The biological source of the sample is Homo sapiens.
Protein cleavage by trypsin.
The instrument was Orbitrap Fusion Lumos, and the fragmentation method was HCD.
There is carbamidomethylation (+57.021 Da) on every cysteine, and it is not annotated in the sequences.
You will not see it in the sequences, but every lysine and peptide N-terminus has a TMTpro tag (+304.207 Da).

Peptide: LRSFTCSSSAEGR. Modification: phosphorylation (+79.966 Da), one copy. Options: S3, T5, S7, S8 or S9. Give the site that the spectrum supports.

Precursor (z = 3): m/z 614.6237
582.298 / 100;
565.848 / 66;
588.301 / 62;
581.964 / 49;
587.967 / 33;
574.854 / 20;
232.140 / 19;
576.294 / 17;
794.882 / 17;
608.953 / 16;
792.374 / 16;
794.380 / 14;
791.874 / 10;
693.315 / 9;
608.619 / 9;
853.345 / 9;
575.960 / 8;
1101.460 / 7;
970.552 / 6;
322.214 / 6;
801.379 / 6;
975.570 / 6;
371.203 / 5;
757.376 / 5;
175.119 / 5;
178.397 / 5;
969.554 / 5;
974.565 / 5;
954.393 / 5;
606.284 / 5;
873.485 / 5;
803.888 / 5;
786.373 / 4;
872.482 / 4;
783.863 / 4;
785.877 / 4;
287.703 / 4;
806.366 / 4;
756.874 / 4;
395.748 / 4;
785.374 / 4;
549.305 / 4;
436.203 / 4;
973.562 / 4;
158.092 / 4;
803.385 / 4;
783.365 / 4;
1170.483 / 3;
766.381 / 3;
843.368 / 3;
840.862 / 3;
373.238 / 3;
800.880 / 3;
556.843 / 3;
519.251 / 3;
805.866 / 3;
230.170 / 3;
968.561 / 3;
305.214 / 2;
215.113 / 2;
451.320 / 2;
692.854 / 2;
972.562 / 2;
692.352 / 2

The site turns out to be S3: LRS[Phospho]FTCSSSAEGR. Take b3^2 at 371.203, y9 at 954.393 and y10 at 1101.460: this evidence fits S3 and not T5. On the basis of y7 at 693.315, y8 at 853.345 and y10 at 1101.460, the site that fits is S3, not S7. With the modification on S3 there is a fit to y7 at 693.315, y8 at 853.345 and y10 at 1101.460; with it on S8 there is not.

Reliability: 0.99
Interpreted peaks:
y1-17	158.092
y1	175.119
y2-17	215.113
y2	232.140
b2^2	287.703
cleaved tag	305.214
b3-98^2	322.214
b3^2	371.203
b4-98^2	395.748
y5	519.251
prec-98^3	581.964
prec-98^3+i	582.298
y6	606.284
prec-18^3	608.619
prec-18^3+i	608.953
b10-98^2	692.352
b10-98^2+i	692.854
y7	693.315
b11-98^2	756.874
b11-98^2+i	757.376
b11^2	805.866
b11^2+i	806.366
y8	853.345
y9	954.393
y10	1101.460
y11-98	1170.483